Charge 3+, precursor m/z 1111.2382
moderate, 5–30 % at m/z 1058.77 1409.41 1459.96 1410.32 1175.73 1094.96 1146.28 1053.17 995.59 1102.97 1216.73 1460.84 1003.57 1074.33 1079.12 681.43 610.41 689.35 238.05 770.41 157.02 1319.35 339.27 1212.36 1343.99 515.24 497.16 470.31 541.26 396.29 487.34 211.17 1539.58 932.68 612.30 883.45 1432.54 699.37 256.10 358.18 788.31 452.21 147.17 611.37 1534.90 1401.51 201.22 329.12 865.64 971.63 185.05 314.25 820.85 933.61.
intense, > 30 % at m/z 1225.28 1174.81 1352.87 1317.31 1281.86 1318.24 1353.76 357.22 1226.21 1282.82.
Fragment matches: y1 (147.17) | b3-18 (238.05) | b3 (256.10) | y3 (357.22) | y3 isotope (358.18) | y4-18 (452.21) | y4 (470.31) | b6-18 (497.16) | b6 (515.24) | y6-18 (612.30) | b8 or y7-18 (699.37) | b9 (770.41) | b10 (883.45) | y19^2 (995.59) | y10 (1003.57) | y32^3 (1058.77) | y11 (1074.33) | y21^2 (1102.97) | y22^2 (1146.28) | y23^2 (1174.81) | y24^2 (1225.28) | y25^2 (1281.86) | y26^2 or y13 (1317.31) | y27^2 (1352.87) | y28^2 (1409.41) | y29^2 (1459.96)
Candidate: ASPSATLAALTGSTISNTLKEDQAANTSCGLPLK
Certainty: 99%
Modified residues: none; Precursor error: -1.5 ppm; Explained intensity: 56%; Backbone bonds with an ion: 16 of 33; Protein match: HECT domain E3 ubiquitin protein ligase 4 (Hectd4, E9Q2E4); Organism: Mus musculus; Precursor neutral mass: 3330.693 Da

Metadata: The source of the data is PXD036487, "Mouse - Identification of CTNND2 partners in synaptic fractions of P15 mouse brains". organism=Mus musculus. Recorded for this sample: strain: Swiss; material: brain synaptic membrane fraction; time: postnatal day 15. Digestion protease: trypsin. Precursors were fragmented using HCD; instrument: Orbitrap Fusion. Expect fragment mass errors of up to 0.5 m/z.